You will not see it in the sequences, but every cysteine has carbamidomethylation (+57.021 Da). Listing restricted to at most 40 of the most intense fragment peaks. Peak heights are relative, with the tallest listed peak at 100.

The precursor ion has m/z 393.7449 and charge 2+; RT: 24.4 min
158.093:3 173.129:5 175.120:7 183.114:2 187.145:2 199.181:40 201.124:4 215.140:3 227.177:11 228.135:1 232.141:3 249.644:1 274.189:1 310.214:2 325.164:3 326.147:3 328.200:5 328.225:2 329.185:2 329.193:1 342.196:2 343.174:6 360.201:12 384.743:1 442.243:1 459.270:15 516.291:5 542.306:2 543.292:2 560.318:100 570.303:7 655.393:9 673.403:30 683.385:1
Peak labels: 175.120 y1, 232.141 y2, 360.201 y3, 459.270 y4, 560.318 y5, 673.403 y6, 227.177 b2, 328.225 b3, 158.093 y1-NH3, 343.174 y3-NH3, 442.243 y4-NH3, 542.306 y5-H2O, 543.292 y5-NH3, 655.393 y6-H2O, 328.200 y6-H2O(2+), 310.214 b3-H2O, 199.181 a2, 384.743 precursor-H2O(2+), 173.129 internal-TV-CO, 183.114 internal-TV-H2O, 187.145 internal-LT-CO, 201.124 internal-TV, 215.140 internal-LT, 228.135 internal-VQ, 329.185 internal-TVQ
Call: ILTVQGR (confidence 99%)
Modifications: none
Precursor error: -0.9 ppm
Share of listed intensity explained: 92%
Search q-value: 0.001
Protein's organism: Trichoplusia ni
Observed mass: 785.475 Da
Order not fixed by the main ion series: none

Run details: Taxonomy: Trichoplusia ni. Experimental condition: strain: High Five cells; material: purified recombinant human UBR4/KCMF1/CALM1 complex with copurified insect proteins; extract: HisTrap affinity and size-exclusion purification. Proteolytic enzyme: trypsin. Instrument: Orbitrap Exploris 480 (fragmentation by HCD).